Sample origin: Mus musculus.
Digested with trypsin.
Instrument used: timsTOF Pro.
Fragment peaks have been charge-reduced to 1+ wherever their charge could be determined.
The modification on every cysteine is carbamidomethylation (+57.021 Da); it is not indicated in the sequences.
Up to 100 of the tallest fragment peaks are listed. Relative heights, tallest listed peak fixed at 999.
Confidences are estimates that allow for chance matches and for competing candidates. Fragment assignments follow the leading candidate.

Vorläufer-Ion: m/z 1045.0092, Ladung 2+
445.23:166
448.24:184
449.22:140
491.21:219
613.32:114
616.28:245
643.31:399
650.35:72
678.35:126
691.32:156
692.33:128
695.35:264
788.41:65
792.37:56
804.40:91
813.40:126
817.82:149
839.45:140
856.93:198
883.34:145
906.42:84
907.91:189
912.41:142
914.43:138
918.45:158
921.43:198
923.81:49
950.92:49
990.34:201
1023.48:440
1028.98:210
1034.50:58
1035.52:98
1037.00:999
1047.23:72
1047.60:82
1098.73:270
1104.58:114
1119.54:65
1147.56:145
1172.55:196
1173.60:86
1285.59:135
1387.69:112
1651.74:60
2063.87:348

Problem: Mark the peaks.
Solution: 448.24 y4, 691.32 y6 +QD, 804.40 y7 +L, 918.45 y8 +N, 792.37 b6, 921.43 b7 +E, 1034.50 b8 +I, 1285.59 b10 +HN, 643.31 b10++, 856.93 b14++, 907.91 y15-NH3++, 912.41 b15-H2O++

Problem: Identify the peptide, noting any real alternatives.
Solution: RTWYANEIHNLQDAETK (firm)

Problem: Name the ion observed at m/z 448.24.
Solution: At m/z 448.24 the ion is y4, which denotes the last 4 residues (AETK), charge 1+.